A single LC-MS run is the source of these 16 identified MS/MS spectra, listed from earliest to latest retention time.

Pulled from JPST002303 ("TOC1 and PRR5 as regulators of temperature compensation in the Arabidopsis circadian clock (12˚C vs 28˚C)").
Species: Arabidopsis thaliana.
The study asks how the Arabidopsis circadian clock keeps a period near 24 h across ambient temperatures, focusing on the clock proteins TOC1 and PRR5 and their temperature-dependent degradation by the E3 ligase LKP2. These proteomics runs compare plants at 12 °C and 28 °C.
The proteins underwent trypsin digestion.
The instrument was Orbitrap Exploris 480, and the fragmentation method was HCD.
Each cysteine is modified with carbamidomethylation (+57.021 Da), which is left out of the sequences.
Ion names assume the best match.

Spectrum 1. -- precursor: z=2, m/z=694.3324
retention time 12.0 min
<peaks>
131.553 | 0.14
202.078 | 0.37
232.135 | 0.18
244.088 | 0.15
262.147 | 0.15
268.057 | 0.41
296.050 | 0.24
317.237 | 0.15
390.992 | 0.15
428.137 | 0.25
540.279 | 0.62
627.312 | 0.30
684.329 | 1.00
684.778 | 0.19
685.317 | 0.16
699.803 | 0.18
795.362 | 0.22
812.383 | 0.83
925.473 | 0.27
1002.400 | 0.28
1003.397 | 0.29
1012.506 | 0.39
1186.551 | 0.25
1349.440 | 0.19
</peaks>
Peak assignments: 232.135 (y2) | 540.279 (y6) | 627.312 (y7) | 684.329 (y8) | 812.383 (y9) | 925.473 (y10) | 1012.506 (y11) | 1186.551 (y13) | 202.078 (b2) | 795.362 (y9-NH3) | 685.317 (p-H2O++)
Candidate: SNSSSIQGSPGGPGR - probable, 90%
Bond coverage: 8 of 14
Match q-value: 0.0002

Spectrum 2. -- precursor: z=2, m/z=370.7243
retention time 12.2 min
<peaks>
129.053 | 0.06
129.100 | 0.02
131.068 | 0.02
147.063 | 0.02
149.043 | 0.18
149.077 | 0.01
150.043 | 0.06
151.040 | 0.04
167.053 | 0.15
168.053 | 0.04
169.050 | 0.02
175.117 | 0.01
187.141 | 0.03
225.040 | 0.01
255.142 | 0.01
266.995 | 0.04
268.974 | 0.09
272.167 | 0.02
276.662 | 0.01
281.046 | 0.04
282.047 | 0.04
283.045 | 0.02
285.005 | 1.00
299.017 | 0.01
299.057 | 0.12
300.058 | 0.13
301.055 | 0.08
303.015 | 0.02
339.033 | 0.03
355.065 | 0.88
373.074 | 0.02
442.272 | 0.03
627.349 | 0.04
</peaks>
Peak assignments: 175.117 (y1) | 272.167 (y2) | 442.272 (y4) | 627.349 (y6) | 255.142 (y2-NH3)
Candidate: LGQAVPR - probable, 90%
Bond coverage: 4 of 6
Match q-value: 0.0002

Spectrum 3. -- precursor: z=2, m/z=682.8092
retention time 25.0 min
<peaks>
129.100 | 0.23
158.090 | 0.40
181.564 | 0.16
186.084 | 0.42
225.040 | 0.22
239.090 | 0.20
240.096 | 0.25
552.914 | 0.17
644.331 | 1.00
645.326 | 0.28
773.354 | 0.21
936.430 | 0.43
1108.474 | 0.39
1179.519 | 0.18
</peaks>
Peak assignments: 644.331 (y6) | 773.354 (y7) | 936.430 (y8) | 1108.474 (y10) | 1179.519 (y11) | 186.084 (b2) | 240.096 (b3-NH3) | 158.090 (a2)
Candidate: NAAGDYEPGEVSR - probable, 90%
Bond coverage: 5 of 12
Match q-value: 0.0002

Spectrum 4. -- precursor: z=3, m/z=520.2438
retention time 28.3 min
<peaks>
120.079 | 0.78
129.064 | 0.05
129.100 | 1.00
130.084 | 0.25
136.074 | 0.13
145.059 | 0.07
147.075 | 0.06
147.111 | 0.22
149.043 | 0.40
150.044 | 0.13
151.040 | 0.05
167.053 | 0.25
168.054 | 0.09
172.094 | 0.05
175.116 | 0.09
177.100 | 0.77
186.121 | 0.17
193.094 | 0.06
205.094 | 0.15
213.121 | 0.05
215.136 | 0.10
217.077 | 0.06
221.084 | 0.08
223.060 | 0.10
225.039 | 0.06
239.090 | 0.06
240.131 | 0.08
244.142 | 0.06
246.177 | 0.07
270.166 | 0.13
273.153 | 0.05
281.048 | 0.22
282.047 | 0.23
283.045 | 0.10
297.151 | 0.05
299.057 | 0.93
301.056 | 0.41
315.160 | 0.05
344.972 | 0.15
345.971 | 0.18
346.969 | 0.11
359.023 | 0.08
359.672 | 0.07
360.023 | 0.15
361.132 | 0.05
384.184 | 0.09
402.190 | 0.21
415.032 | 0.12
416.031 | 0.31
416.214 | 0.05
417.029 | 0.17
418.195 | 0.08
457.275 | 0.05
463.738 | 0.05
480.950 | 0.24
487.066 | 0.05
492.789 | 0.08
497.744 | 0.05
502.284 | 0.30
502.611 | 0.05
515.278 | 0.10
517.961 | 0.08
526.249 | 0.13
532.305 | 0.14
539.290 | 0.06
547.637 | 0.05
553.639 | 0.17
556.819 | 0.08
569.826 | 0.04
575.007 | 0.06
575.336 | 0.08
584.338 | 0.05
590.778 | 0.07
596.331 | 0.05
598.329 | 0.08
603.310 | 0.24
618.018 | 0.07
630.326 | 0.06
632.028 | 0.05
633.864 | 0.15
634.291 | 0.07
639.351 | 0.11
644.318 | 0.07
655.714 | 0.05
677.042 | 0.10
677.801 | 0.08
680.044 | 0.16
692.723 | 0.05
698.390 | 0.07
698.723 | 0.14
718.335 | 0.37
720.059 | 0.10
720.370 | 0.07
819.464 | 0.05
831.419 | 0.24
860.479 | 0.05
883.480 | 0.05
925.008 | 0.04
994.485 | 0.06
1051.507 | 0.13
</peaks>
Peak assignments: 175.116 (y1) | 418.195 (y3) | 603.310 (y5) | 718.335 (y6) | 359.672 (y6++) | 831.419 (y7) | 416.214 (y7++) | 994.485 (y8) | 497.744 (y8++) | 1051.507 (y9) | 526.249 (y9++) | 590.778 (y10++) | 634.291 (y11++) | 677.801 (y12++) | 205.094 (b2) | 177.100 (a2) | 361.132 (int. SSEG) | 120.079 (immonium F) | 136.074 (immonium Y)
Candidate: GFSSEGYIDGKNER - secure, 99%
Bond coverage: 10 of 13
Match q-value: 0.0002

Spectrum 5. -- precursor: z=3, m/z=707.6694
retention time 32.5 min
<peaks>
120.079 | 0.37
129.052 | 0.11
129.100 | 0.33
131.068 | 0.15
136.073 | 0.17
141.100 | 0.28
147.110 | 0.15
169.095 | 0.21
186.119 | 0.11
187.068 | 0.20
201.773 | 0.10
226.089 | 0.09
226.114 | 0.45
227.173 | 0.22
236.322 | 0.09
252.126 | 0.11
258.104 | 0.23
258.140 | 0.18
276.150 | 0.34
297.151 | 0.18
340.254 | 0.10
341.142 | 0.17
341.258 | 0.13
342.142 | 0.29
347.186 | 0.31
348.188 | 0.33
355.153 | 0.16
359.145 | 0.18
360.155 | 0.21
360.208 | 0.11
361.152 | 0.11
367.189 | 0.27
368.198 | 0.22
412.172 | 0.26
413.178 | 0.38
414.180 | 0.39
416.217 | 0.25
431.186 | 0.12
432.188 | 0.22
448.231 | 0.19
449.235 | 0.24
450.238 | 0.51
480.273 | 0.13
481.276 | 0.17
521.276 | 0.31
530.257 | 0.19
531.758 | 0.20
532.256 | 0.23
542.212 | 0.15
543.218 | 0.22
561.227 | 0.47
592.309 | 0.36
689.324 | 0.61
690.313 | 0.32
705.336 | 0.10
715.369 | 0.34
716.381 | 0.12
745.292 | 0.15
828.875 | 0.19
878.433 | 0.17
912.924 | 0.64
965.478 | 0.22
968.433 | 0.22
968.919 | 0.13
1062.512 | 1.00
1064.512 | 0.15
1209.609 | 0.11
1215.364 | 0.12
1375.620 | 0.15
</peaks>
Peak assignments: 416.217 (y4) | 530.257 (y5) | 715.369 (y7) | 878.433 (y8) | 965.478 (y9) | 1062.512 (y10) | 531.758 (y10++) | 1209.609 (y11) | 828.875 (y16++) | 912.924 (y18++) | 169.095 (b2) | 297.151 (b3) | 968.433 (y19-NH3++) | 141.100 (a2) | 226.114 (int. PAG) | 258.104 (int. AGE) | 120.079 (immonium F) | 136.073 (immonium Y) | 532.256 (y10++ iso1)
Candidate: APQPAGESSSFPSYGKNPGSR - probable, 90%
Bond coverage: 10 of 20
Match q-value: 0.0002

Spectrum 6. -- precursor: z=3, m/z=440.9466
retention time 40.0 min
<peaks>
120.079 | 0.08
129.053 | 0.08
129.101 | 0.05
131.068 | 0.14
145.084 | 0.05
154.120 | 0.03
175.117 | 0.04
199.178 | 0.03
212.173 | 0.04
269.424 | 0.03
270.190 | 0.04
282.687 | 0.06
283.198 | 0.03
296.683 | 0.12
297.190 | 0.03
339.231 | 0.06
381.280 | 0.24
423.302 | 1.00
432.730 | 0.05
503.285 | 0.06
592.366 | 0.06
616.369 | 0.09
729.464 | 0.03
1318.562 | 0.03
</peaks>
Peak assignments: 175.117 (y1) | 503.285 (y4) | 616.369 (y5) | 729.464 (y6) | 592.366 (b5) | 296.683 (b5++)
Candidate: RKGIHIINLTR - probable, 90%
Bond coverage: 4 of 10
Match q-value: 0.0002

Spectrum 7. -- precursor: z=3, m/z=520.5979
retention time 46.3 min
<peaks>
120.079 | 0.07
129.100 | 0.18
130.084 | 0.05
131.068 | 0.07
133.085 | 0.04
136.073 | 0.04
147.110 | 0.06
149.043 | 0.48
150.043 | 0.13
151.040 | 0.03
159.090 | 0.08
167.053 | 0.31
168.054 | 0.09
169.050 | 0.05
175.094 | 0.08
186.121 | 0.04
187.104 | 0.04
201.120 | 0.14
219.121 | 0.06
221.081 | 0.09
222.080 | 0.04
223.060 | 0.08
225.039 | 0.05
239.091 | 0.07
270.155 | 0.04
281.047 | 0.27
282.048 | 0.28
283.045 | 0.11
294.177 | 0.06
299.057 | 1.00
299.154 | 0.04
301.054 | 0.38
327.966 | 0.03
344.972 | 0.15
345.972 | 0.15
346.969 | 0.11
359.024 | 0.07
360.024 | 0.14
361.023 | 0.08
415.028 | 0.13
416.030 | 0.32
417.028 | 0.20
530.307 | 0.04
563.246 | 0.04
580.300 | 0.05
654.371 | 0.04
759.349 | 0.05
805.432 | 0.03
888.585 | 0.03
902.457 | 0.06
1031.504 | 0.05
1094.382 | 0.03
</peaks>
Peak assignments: 147.110 (y1) | 294.177 (y2) | 530.307 (y4) | 902.457 (y8) | 1031.504 (y9) | 580.300 (y10++) | 759.349 (b6) | 129.100 (y1-H2O) | 130.084 (y1-NH3) | 187.104 (a2) | 120.079 (immonium F) | 159.090 (immonium W)
Candidate: VDWKETAEAHVFK - probable, 90%
Bond coverage: 7 of 12
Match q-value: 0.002

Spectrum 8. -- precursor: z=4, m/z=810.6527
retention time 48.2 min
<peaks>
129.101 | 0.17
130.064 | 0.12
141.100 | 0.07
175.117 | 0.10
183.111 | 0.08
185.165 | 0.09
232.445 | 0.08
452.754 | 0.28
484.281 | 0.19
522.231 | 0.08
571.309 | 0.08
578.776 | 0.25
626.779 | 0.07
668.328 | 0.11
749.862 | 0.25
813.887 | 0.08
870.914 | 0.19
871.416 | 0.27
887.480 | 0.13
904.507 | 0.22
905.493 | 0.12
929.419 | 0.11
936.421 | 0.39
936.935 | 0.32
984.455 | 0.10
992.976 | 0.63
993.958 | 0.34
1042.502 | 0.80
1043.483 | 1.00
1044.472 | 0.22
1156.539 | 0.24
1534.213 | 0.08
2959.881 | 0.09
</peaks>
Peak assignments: 175.117 (y1) | 904.507 (y8) | 452.754 (y8++) | 668.328 (y12++) | 749.862 (y13++) | 813.887 (y14++) | 870.914 (y15++) | 936.421 (y16++) | 992.976 (y17++) | 1042.502 (y18++) | 484.281 (b5) | 571.309 (b6) | 929.419 (b9) | 522.231 (b10++) | 1156.539 (b11) | 578.776 (b11++) | 871.416 (b16++) | 887.480 (y8-NH3) | 984.455 (y17-NH3++)
Candidate: KNVAASQDDNIVLMNQYNTSEPPPNAPRR - probable, 90%
Bond coverage: 13 of 28
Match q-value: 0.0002

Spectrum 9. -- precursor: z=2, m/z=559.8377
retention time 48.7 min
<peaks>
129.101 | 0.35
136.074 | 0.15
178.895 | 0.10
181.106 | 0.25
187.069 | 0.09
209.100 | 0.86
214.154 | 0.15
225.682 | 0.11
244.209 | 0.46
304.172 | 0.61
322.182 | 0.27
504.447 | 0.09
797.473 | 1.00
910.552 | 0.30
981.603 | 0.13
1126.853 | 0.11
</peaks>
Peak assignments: 797.473 (y7) | 981.603 (y9) | 209.100 (b2) | 322.182 (b3) | 304.172 (b3-H2O) | 181.106 (a2) | 187.069 (int. EG)
Candidate: HAIPILLEGR - probable, 90%
Bond coverage: 3 of 9
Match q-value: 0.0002

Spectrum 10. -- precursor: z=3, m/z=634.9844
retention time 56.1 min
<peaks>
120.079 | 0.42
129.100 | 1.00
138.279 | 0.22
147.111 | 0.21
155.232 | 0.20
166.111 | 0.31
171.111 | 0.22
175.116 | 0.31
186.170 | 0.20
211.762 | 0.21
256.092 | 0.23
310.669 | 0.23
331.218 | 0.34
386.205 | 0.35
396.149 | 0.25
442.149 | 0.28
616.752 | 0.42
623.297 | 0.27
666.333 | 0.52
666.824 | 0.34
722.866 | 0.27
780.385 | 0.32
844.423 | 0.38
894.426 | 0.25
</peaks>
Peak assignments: 175.116 (y1) | 331.218 (y2) | 166.111 (y2++) | 386.205 (y6++) | 666.333 (y11++) | 722.866 (y12++) | 780.385 (y13++) | 844.423 (y15++) | 256.092 (b3-NH3) | 442.149 (b5-NH3)
Candidate: QSGADISISCIPIDDRR - probable, 90%
Bond coverage: 7 of 16
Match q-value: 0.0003

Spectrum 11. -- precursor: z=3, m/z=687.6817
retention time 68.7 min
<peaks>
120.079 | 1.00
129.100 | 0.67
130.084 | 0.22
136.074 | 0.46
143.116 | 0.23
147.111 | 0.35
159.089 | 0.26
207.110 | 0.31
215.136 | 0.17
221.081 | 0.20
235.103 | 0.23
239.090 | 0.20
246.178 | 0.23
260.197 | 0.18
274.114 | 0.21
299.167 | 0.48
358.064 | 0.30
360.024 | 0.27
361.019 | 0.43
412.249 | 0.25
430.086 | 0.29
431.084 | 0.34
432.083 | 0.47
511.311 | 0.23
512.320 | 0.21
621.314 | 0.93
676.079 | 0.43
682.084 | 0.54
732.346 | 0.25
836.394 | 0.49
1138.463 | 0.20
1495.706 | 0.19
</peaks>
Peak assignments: 147.111 (y1) | 246.178 (y2) | 621.314 (y5) | 1138.463 (y9) | 299.167 (b3) | 412.249 (b4) | 511.311 (b5) | 129.100 (y1-H2O) | 130.084 (y1-NH3) | 732.346 (y6-NH3) | 143.116 (a2) | 136.074 (immonium Y)
Candidate: VAQLVVLAEDCNQPDYVK - probable, 90%
Bond coverage: 7 of 17
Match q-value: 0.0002

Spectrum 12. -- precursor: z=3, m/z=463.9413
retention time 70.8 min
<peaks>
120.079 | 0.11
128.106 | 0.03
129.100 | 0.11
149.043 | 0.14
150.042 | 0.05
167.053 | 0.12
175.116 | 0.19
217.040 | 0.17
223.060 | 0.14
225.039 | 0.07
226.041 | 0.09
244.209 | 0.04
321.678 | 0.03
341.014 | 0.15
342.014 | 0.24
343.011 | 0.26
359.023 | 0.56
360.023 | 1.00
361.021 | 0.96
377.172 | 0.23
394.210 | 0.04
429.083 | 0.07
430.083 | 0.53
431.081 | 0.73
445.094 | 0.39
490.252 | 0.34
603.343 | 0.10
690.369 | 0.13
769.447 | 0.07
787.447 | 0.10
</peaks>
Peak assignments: 175.116 (y1) | 377.172 (y3) | 490.252 (y4) | 603.343 (y5) | 690.369 (y6) | 394.210 (y7++) | 787.447 (b7) | 769.447 (b7-H2O) | 120.079 (immonium F)
Candidate: FKLITPSILSDR - probable, 90%
Bond coverage: 6 of 11
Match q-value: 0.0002

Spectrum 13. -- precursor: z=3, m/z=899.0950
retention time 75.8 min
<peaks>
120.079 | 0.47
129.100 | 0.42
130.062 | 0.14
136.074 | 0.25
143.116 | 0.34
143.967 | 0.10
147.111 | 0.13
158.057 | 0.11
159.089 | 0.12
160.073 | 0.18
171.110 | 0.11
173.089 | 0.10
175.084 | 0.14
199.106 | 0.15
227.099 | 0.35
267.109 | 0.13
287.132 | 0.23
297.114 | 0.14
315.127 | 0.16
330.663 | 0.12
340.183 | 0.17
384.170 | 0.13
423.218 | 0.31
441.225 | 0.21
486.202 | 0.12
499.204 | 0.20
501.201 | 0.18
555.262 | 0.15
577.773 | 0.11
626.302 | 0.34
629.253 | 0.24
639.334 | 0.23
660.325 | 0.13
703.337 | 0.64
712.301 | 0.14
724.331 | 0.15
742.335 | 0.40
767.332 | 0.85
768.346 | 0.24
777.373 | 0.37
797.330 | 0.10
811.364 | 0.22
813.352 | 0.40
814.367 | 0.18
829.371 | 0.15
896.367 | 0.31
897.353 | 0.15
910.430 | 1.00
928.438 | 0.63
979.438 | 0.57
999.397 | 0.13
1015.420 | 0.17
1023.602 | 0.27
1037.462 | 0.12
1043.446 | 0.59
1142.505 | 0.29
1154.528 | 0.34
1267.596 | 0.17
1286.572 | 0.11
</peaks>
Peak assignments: 147.111 (y1) | 767.332 (y7) | 384.170 (y7++) | 896.367 (y8) | 1043.446 (y9) | 1142.505 (y10) | 501.201 (b4) | 629.253 (b5) | 742.335 (b6) | 829.371 (b7) | 928.438 (b8) | 1154.528 (b10) | 577.773 (b10++) | 777.373 (b14++) | 129.100 (y1-H2O) | 703.337 (y7-CH4SO) | 979.438 (y9-CH4SO) | 724.331 (b6-H2O) | 811.364 (b7-H2O) | 910.430 (b8-H2O) | 287.132 (int. TNA) | 340.183 (int. PEI) | 441.225 (int. PEIT) | 626.302 (int. PEITNA) | 120.079 (immonium F) | 136.074 (immonium Y)
Candidate: AYHEQLSVPEITNAVFEPASM(ox)M(ox)AK - probable, 90%
Bond coverage: 11 of 23
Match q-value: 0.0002

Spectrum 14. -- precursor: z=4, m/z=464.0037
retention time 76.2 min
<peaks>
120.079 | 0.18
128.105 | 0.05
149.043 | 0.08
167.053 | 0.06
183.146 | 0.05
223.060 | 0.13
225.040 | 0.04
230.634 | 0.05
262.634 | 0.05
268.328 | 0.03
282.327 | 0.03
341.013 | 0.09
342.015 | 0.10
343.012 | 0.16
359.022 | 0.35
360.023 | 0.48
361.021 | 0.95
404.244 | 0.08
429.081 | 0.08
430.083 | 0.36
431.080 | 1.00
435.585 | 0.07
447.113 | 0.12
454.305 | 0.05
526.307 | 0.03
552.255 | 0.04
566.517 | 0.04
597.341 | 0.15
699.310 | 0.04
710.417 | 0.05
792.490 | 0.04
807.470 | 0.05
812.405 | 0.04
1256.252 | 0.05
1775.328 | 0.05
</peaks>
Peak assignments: 526.307 (y4) | 597.341 (y5) | 710.417 (y6) | 807.470 (y7) | 404.244 (y7++) | 552.255 (b5) | 699.310 (b6) | 812.405 (b7) | 120.079 (immonium F)
Candidate: M(ox)GHPIFLFSPLAIHTR - probable, 90%
Bond coverage: 7 of 15
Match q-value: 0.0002

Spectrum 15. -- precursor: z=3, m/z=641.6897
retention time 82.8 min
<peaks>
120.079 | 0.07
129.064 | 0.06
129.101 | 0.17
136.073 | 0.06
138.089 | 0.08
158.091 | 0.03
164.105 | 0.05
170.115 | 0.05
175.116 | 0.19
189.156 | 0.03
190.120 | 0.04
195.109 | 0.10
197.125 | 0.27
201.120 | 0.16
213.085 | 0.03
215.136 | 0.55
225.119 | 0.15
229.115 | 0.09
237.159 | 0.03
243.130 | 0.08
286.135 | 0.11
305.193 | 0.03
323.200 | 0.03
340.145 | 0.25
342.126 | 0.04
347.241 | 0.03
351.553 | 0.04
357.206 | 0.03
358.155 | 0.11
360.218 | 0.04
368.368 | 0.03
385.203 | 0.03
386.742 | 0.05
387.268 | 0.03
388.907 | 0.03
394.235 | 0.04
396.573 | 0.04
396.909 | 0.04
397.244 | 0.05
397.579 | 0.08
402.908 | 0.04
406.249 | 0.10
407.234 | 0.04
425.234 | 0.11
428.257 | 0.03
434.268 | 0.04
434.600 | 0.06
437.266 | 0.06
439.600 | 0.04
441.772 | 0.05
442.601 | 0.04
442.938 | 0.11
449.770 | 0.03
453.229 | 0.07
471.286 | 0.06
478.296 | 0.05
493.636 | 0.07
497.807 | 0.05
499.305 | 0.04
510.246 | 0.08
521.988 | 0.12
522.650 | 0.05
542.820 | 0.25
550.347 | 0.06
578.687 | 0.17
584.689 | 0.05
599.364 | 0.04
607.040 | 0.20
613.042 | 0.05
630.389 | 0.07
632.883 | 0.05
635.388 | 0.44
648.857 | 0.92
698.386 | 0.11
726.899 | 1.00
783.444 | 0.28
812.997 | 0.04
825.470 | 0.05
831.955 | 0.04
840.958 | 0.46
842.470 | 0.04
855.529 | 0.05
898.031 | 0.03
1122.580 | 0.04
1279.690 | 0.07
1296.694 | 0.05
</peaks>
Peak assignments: 175.116 (y1) | 387.268 (y3) | 478.296 (y8++) | 542.820 (y9++) | 1296.694 (y11) | 648.857 (y11++) | 698.386 (y12++) | 726.899 (y13++) | 783.444 (y14++) | 840.958 (y15++) | 243.130 (b2) | 358.155 (b3) | 158.091 (y1-NH3) | 1279.690 (y11-NH3) | 831.955 (y15-H2O++) | 225.119 (b2-H2O) | 340.145 (b3-H2O) | 453.229 (b4-H2O) | 510.246 (b5-H2O) | 215.136 (a2) | 197.125 (int. VP) | 201.120 (int. ID-CO) | 213.085 (int. PD) | 229.115 (int. ID) | 286.135 (int. DIG) | 342.126 (int. PDE) | 385.203 (int. DIGV)
Candidate: EIDIGVPDEIGRLEVLR - probable, 90%
Bond coverage: 9 of 16
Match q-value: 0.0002

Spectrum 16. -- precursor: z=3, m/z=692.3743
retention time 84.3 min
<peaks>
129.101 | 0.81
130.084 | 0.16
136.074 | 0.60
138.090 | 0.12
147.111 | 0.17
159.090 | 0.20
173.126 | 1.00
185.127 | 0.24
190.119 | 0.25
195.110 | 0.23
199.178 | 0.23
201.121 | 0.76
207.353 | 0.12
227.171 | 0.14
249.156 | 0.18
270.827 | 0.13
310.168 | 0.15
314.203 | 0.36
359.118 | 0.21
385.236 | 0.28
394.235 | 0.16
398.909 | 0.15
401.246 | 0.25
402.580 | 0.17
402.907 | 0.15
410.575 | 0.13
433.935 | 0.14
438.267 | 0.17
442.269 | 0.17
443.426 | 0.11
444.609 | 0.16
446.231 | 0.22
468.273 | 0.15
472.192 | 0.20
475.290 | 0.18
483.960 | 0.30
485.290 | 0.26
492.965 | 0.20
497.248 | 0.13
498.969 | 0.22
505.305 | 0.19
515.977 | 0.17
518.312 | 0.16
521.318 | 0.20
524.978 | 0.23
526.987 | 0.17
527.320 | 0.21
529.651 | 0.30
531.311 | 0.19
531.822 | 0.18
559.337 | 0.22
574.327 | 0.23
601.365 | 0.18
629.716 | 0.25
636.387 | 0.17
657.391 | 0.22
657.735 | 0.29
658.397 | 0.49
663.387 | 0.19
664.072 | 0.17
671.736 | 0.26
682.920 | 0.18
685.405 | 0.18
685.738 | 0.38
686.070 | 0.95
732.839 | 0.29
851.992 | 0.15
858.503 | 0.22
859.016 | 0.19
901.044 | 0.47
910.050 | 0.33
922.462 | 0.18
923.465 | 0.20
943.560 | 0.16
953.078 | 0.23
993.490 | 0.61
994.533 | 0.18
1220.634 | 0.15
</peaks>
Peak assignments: 147.111 (y1) | 138.090 (y2++) | 195.110 (y3++) | 446.231 (y4) | 574.327 (y5) | 922.462 (y8) | 993.490 (y9) | 497.248 (y9++) | 1220.634 (y11) | 732.839 (y13++) | 994.533 (y18++) | 201.121 (b2) | 314.203 (b3) | 385.236 (b4) | 129.101 (y1-H2O) | 130.084 (y1-NH3) | 173.126 (a2) | 359.118 (int. DEN) | 136.074 (immonium Y) | 923.465 (y8 iso1)
Candidate: SLLALLDENIANAYKGNQK - secure, 99%
Bond coverage: 13 of 18
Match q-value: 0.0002